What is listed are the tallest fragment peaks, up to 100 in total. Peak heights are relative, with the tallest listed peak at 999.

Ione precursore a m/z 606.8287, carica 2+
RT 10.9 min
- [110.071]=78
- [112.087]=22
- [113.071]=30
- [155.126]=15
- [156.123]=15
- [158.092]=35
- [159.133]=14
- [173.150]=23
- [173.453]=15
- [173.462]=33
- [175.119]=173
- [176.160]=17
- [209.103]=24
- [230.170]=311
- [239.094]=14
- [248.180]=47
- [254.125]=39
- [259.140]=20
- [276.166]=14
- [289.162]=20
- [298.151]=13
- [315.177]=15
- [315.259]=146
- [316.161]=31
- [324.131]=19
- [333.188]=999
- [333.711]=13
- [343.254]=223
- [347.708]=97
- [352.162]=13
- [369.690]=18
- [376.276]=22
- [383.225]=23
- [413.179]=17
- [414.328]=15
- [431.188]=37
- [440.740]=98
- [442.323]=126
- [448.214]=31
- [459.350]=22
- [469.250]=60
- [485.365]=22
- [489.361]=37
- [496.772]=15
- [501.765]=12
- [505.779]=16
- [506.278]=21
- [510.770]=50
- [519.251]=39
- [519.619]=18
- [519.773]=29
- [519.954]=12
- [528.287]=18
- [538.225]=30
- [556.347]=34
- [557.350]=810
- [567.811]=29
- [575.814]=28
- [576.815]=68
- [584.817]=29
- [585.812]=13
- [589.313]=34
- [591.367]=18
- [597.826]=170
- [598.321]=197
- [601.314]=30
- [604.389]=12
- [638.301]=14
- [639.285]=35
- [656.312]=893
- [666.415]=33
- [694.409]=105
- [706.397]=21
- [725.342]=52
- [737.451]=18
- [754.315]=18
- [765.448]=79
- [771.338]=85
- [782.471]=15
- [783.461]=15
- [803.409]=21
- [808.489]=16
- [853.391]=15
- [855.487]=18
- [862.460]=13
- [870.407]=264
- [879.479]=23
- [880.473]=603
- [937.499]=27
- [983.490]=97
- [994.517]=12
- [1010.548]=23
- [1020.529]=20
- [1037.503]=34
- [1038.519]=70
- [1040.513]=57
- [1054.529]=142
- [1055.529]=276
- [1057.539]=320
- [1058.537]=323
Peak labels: 175.119 y(1) +R, 276.166 y(2) +T, 333.188 y(3) +G, 448.214 y(4) +D, 519.251 y(5) +A, 656.312 y(6) +H, 771.338 y(7) +D, 870.407 y(8) +V, 343.254 b(1) +(tmt)-I, 442.323 b(2) +V, 557.350 b(3) +D, 694.409 b(4) +H, 347.708 b(4)^2, 765.448 b(5) +A, 383.225 b(5)^2, 880.473 b(6) +D, 440.740 b(6)^2, 937.499 b(7) +G, 469.250 b(7)^2, 519.773 b(8)^2 +T, 158.092 y(1)-17, 259.140 y(2)-17, 315.177 y(3)-18, 316.161 y(3)-17, 431.188 y(4)-17, 638.301 y(6)-18, 639.285 y(6)-17, 754.315 y(7)-17, 862.460 b(6)-18, 1020.529 b(8)-18, 510.770 b(8)-18^2, 315.259 a(1), 414.328 a(2), 666.415 a(4), 737.451 a(5), 597.826 precursor-18^2, 598.321 precursor-17^2, 209.103 int(HA), 324.131 int(DHA), 352.162 int(VDH), 110.071 immonium H, 112.087 immonium R-17, 230.170 intact tag
Likeliest peptide: (tmt)-IVDHADGTR (secure, 99%)
Calculated monoisotopic mass: 1211.6461 Da; Precursor mass error: -2.7 ppm; Bond coverage: 8 of 8; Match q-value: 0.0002; Source protein: Sperm-associated antigen 17 (SPAG17, Q6Q759); Neutral mass: 1211.643 Da; Residues the ladder does not order: none

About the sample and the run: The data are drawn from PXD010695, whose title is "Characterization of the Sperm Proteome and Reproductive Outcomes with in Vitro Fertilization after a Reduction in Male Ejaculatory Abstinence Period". The sample comes from Homo sapiens. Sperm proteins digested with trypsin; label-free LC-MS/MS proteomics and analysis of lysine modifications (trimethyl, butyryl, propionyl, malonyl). Cleaved with trypsin. Instrument = Orbitrap Fusion; fragmentation = HCD.